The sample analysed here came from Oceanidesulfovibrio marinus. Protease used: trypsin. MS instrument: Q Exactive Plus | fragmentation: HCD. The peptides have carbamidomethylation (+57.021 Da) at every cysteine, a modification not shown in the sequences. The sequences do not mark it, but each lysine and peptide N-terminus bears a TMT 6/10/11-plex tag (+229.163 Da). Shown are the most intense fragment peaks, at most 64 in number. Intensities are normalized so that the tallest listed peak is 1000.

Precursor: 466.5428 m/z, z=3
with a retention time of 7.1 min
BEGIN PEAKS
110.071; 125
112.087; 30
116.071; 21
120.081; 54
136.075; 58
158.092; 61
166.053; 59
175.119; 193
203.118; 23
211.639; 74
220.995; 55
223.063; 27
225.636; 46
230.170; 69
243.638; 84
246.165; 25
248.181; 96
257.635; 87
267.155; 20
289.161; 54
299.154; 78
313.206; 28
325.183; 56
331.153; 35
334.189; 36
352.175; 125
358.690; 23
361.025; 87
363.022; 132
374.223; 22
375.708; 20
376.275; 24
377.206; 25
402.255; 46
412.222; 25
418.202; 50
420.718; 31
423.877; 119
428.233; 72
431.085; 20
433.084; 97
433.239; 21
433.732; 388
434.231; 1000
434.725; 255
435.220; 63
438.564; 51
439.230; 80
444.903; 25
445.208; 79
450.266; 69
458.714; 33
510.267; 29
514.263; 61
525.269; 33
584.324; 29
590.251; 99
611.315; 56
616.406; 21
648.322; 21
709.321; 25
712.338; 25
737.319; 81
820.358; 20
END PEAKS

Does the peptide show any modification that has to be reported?
The answer is yes: oxidation on M1 and oxidation on M3.

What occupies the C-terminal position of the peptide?
Arginine (R)

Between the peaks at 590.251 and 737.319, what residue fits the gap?
Measured gap 147.068 versus residue mass 147.068: a match to phenylalanine (F).

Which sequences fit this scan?
M[Oxidation]HM[Oxidation]FGDENR
ID confidence: 99%

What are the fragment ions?
y1 175.119, Imm-H 110.071, y5 590.251, b2++ 257.635, y6 737.319, precursor-CH4SO+++ 445.208, b2-CH4SO 450.266, tag ion 230.170, y1-NH3 158.092, b2 514.263, Imm-F 120.081, y2 289.161, y3 418.202, b3++ 331.153, Imm-R-NH3 112.087, b1 377.206, y7-CH4SO 820.358

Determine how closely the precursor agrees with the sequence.
Theoretical m/z 466.5428; mass error -0.1 ppm.